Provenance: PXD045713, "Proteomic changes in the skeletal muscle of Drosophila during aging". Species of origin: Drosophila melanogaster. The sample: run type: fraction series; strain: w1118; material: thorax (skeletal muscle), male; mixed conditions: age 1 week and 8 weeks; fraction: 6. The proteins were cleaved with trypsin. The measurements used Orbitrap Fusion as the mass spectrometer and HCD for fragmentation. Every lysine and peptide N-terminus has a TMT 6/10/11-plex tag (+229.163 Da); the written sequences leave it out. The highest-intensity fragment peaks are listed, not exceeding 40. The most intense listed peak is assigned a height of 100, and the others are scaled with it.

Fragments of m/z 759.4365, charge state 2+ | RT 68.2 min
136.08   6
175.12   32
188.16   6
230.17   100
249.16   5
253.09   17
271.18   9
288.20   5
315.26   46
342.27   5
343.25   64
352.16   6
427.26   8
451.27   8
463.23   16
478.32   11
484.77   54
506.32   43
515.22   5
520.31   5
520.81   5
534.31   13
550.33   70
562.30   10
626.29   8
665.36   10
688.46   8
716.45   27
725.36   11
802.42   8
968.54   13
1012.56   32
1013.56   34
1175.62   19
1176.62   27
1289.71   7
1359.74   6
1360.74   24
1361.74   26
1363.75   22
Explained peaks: 175.12 [y1], 288.20 [y2], 451.27 [y3], 550.33 [y4], 665.36 [y5], 802.42 [y6], 1012.56 [y8], 1175.62 [y9], 343.25 [b1], 506.32 [b2], 716.45 [b4], 427.26 [b5++], 968.54 [b6], 484.77 [b6++], 534.31 [b7++], 271.18 [y2-NH3], 315.26 [a1], 478.32 [a2], 688.46 [a4], 253.09 [internal-HD], 352.16 [internal-HDV], 463.23 [internal-PLHD], 515.22 [internal-HDVY], 562.30 [internal-PLHDV], 725.36 [internal-PLHDVY], 136.08 [imm. Y], 230.17 [tag ion], 1013.56 [y8 isotope], 1176.62 [y9 isotope]
Sequences that fit:
1) IYPLHDVYIR	99%
Formula: C70[13C]4H113N16[15N]O17
Precursor mass error: -1.3 ppm
Share of listed intensity explained: 86%
Backbone bonds with an ion: 8 of 9
Protein match: Small ribosomal subunit protein eS1 (RpS3A, P55830)
Species: Drosophila melanogaster
Stretches of unproven order: P3-L4